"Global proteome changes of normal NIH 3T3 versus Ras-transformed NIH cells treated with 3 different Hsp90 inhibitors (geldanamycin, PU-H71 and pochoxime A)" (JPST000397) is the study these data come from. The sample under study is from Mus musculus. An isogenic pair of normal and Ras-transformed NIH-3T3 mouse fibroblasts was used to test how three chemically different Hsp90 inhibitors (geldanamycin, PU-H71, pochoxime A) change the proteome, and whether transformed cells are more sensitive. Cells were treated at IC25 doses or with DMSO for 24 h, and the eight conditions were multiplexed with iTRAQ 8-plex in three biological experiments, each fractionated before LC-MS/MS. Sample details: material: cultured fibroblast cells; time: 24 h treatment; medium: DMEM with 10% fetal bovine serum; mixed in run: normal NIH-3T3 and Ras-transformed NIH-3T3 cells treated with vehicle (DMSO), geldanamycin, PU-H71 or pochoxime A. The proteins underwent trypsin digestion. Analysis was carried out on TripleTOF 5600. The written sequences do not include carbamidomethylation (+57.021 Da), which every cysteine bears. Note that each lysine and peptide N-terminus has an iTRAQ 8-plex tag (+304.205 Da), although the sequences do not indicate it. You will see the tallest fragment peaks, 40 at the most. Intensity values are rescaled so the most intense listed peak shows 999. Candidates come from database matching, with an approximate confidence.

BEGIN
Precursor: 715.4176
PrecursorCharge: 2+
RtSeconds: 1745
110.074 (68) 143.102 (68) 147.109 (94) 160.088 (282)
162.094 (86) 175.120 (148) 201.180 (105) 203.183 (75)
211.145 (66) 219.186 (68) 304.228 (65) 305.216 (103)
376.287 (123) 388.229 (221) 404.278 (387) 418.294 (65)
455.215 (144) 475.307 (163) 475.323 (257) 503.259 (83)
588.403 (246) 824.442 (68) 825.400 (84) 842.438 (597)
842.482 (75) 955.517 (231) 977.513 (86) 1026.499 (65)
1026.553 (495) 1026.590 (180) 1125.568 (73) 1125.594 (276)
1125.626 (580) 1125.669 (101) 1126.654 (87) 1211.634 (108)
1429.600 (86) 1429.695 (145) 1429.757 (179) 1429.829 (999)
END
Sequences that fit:
- VAIPIEDVNR | 99%
Molecular formula: C56[13C]7H108N17[15N]O19 | Monoisotopic mass: 1428.8243 Da | Precursor mass error: -2.6 ppm | Intensity explained: 56% | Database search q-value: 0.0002 | Protein match: Dedicator of cytokinesis protein 1 (Dock1, Q8BUR4) | Protein positions: 497-506 | Species: Mus musculus | Neutral mass: 1428.821 Da
Matched peaks: 175.12: y_1; 388.23: y_3; 503.26: y_4; 842.44: y_7; 955.52: y_8; 1026.55: y_9; 404.28: b_1; 475.32: b_2; 588.40: b_3; 824.44: y_7-H2O; 825.40: y_7-NH3; 376.29: a_1; 1429.83: p; 455.22: int PIED; 305.22: whole tag